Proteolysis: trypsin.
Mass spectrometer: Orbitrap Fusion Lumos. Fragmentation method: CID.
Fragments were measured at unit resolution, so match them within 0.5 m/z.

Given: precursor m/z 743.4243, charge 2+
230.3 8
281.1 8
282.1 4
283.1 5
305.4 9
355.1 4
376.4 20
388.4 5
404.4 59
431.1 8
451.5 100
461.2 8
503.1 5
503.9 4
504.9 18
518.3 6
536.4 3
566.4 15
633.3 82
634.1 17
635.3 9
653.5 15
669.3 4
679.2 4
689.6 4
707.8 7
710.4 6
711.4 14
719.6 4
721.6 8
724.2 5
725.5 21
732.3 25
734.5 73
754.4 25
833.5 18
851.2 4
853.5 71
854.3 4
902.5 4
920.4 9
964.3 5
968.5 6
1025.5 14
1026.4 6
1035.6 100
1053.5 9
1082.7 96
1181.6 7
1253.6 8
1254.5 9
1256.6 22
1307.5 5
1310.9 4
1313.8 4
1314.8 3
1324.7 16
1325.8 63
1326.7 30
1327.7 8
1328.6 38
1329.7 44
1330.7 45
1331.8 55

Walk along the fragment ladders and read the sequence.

The precursor appears at m/z 743.4243 with charge 2+; its neutral mass is 1484.834 Da.

Here is the y series, read from the C-terminus and starting from water plus a proton (19.018):
y1 451.5: +432.5 = K(+304.21)
y2 566.4: +114.9 = D
y3 653.5: +87.1 = S
y4 754.4: +100.9 = T
y5 853.5: +99.1 = V
y6 968.5: +115.0 = D
y7 1025.5: +57.0 = G
y8 1082.7: +57.2 = G
End of the y ladder to MH+: 403.1 = V with the terminal +304.21

b-ion series, N-terminus onward, starting at 1.007 (a proton):
b1 404.4: +403.4 = V with the terminal +304.21
b? 518.3: +113.9 = a gap consistent with N, or G + G
b? 633.3: +115.0 = D
b? 732.3: +99.0 = V
b? 833.5: +101.2 = T
b? 1035.6: +202.1 = possibly A + M, or D + S, or T + T
From the final b ion to the whole peptide (MH+ minus water): 432.2 = K(+304.21)

The matched sequence, (+304.21)-VGGDVTSDK(+304.21), has a theoretical mass of 1484.833 Da.

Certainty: 99%
Annotation: {"a1": 376.4, "b1": 404.4, "y1": 451.5, "b3": 518.3, "y2": 566.4, "b4": 633.3, "b4 iso1": 634.1, "y3": 653.5, "b5": 732.3, "prec-H2O^2+": 734.5, "y4": 754.4, "b6": 833.5, "y5": 853.5, "y5 iso1": 854.3, "b7-H2O": 902.5, "y6": 968.5, "y7": 1025.5, "y7 iso1": 1026.4, "b8": 1035.6, "y8": 1082.7}